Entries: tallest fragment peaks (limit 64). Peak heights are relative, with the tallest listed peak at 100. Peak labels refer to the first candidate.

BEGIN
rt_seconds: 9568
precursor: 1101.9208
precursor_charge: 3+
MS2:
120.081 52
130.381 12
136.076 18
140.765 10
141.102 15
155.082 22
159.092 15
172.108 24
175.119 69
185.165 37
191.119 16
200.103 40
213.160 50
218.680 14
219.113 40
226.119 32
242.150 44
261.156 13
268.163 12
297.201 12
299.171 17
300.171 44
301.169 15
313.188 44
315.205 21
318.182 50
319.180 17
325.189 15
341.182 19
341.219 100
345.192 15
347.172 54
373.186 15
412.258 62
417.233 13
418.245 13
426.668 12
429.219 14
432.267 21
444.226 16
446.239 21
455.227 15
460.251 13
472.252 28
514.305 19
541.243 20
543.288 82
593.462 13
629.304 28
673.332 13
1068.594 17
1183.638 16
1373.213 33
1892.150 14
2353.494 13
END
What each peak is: 120.08 = immonium F; 175.12 = y1; 185.17 = a2; 213.16 = b2; 226.12 = PGA internal; 268.16 = APV internal; 313.19 = LQA internal; 341.22 = b3; 347.17 = QAF internal; 373.19 = AFPG internal; 412.26 = b4; 444.23 = QAFP internal; 455.23 = y4-17; 472.25 = y4; 543.29 = y5; 1068.59 = y10; 1183.64 = y11; 1373.21 = y27^2
Assignment: VLQAFPGAFANAPVVGNPVRDDVLALEAPAER
Reliability: good
Alternative assignments: none in contention
PTMs: none
Monoisotopic mass: 3302.7412 Da
Error: -0.2 ppm
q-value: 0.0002
Organism: Proteus mirabilis
Observed mass: 3302.741 Da
Stretches of unproven order: V1-L2, P6-D21, V23-E27, P29-E31

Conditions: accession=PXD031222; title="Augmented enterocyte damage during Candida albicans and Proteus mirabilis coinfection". Species listed for the study: Candida albicans and Proteus mirabilis HI4320. Sample conditions: strain: HI4320; medium: KBM cell culture medium; treatment: none (unconditioned medium); time: 5 h. The digestion used trypsin. Which instrument? Q Exactive HF.